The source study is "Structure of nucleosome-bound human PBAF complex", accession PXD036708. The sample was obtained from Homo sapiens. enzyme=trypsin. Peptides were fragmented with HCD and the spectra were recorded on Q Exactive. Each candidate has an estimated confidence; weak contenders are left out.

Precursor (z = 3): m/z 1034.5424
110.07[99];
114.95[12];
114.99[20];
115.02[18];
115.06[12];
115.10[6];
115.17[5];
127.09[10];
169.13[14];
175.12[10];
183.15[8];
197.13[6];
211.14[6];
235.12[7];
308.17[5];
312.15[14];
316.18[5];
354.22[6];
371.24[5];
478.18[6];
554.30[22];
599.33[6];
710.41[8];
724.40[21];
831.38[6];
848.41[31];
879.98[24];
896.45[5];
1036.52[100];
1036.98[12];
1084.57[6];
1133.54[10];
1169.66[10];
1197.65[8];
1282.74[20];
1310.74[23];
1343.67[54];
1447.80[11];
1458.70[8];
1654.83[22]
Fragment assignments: y1 (175.12), y3 (371.24), y7 (848.41), y10 (1133.54), y12 (1343.67), y13 (1458.70), y15 (1654.83), y16++ (896.45), b4 (554.30), b10 (1084.57), b11 (1197.65), b11++ (599.33), b12 (1310.74), b13 (1447.80), b13++ (724.40), b16++ (879.98), y3-NH3 (354.22), y7-NH3 (831.38), a11 (1169.66), a12 (1282.74), int PV-CO (169.13), int PI-CO (183.15), int PV (197.13), int PI (211.14), int HP (235.12), int PVD (312.15), int PGYC(+57.02) (478.18), Imm-H (110.07)
ID: (+57.02)-RKPDGTTTLGLLHPVDPIVGEPGYC(+57.02)PVR 15%; or RK(+57.02)PDGTTTLGLLHPVDPIVGEPGYC(+57.02)PVR 15%
Neutral mass: 3100.605 Da